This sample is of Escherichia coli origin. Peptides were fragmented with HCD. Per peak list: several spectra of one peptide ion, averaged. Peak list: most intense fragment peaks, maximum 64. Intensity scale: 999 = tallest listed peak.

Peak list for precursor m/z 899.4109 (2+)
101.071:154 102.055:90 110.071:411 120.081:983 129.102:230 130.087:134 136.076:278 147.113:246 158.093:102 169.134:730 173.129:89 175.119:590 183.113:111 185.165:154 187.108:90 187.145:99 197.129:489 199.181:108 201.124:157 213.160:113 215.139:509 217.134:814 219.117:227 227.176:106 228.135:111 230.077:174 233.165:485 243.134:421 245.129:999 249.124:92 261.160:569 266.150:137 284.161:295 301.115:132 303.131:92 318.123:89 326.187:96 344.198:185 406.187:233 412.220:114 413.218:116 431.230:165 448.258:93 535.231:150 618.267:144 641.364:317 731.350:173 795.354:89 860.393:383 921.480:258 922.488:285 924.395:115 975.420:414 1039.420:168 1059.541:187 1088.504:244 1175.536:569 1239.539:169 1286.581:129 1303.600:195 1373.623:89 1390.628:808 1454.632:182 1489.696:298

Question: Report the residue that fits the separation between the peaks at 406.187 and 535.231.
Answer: Gap 129.044: glutamate (E), residue mass 129.043.

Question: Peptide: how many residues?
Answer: A total of 15 residues.

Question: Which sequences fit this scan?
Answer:
* FPVSQSIDELM(+15.99)EAC(+57.02)R	very high

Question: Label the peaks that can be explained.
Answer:
ion	m/z
y1	175.119
y3	406.187
y4	535.231
y6	795.354
y7	924.395
y8	1039.420
y10	1239.539
y12	1454.632
b2	245.129
b3	344.198
b4	431.230
y1-NH3	158.093
y2-NH3	318.123
y5-CH4SO	618.267
y6-CH4SO	731.350
y7-CH4SO	860.393
y8-CH4SO	975.420
y9-CH4SO	1088.504
y10-CH4SO	1175.536
y11-CH4SO	1303.600
y12-CH4SO	1390.628
y13-CH4SO	1489.696
b3-H2O	326.187
b4-H2O	413.218
a2	217.134
int(PVS-H2O)	266.150
int(PVS)	284.161
int(SQS)	303.131
int(PVSQ)	412.220
Q immonium	101.071
E immonium	102.055
F immonium	120.081

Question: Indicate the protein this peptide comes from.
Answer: Branched-chain-amino-acid aminotransferase (ilvE, P0AB80), residues 70 to 84.

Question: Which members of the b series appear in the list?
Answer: b2, b3 and b4.

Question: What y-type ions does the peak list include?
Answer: y1, y3, y4, y6, y7, y8, y10 and y12.

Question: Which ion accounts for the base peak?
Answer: m/z 245.129 = b2; the first 2 residues (FP), charge 1+.